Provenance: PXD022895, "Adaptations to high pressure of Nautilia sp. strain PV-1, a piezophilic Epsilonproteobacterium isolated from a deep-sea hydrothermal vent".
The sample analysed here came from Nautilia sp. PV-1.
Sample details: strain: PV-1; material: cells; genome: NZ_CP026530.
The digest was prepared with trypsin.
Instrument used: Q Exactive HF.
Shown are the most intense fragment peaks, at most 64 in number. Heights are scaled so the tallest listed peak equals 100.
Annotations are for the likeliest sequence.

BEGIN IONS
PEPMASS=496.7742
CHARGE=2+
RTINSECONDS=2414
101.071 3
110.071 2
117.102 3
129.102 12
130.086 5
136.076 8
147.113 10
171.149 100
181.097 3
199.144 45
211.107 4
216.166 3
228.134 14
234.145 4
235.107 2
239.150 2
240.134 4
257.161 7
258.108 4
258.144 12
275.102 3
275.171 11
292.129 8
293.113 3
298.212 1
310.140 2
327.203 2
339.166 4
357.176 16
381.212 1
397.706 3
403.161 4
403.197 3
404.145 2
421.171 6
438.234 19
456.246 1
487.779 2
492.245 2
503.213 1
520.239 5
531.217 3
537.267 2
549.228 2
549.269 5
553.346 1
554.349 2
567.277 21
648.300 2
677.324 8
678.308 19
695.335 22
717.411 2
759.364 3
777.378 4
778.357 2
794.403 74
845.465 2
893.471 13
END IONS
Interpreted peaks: {"147.113": "y1 +K", "275.171": "y2 +Q", "438.234": "y3 +Y", "567.277": "y4 +E", "695.335": "y5 +Q", "794.403": "y6 +V", "397.706": "y6^2", "893.471": "y7 +V", "199.144": "b2 +VV", "298.212": "b3 +V", "129.102": "y1-H2O", "130.086": "y1-NH3", "257.161": "y2-H2O", "258.144": "y2-NH3", "549.269": "y4-H2O", "677.324": "y5-H2O", "678.308": "y5-NH3", "339.166": "y5-H2O^2", "777.378": "y6-NH3", "171.149": "a2", "228.134": "int(VQ)", "258.108": "int(QE)", "275.102": "int(EY-H2O)", "292.129": "int(YQ)", "293.113": "int(EY)", "327.203": "int(VVQ)", "357.176": "int(VQE)", "403.161": "int(QEY-H2O)", "421.171": "int(QEY)", "456.246": "int(VVQE)", "520.239": "int(VQEY)", "549.228": "int(QEYQ)", "101.071": "Q immonium", "136.076": "Y immonium"}
Call: VVVQEYQK
Conf.: 99%
Mods: none
Elemental formula: C45H73N11O14
Precursor mass error: +0.0 ppm
Matched intensity: 90%
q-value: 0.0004
Neutral mass: 991.534 Da